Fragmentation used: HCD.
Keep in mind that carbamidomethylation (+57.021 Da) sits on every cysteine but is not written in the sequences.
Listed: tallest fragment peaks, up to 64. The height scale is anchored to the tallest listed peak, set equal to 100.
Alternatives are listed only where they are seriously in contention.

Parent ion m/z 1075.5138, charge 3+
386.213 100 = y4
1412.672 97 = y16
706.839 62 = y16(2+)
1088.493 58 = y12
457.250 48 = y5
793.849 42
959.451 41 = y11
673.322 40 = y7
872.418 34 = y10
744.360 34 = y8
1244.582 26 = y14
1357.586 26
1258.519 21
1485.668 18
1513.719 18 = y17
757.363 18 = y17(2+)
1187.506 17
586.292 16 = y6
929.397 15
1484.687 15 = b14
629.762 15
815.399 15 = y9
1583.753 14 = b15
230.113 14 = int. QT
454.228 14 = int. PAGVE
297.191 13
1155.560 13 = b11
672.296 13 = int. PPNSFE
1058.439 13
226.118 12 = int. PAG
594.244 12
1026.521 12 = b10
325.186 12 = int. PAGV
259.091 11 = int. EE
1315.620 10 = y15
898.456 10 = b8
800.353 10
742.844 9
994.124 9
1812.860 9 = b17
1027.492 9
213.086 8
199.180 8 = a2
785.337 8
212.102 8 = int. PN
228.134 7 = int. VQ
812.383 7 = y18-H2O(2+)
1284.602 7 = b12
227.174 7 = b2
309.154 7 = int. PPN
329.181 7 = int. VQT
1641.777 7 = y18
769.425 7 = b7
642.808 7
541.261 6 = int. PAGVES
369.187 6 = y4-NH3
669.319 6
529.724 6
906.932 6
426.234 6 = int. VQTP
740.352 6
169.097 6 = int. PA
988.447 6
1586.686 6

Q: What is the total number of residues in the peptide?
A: A total of 33 residues.

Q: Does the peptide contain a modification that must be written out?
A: No, none to report.

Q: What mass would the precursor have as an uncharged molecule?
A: Neutral mass = 3 × (m/z − 1.00728) = 3223.520 Da.

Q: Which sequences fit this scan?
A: LLPPNSFEGAEEEAVQTPAGVESGAASEAPGGR
Certainty: 99%

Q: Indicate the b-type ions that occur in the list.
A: b2, b7, b8, b10, b11, b12, b14, b15 and b17.

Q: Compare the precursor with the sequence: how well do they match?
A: The calculated m/z comes out at 1075.5163, for an error of -2.3 ppm.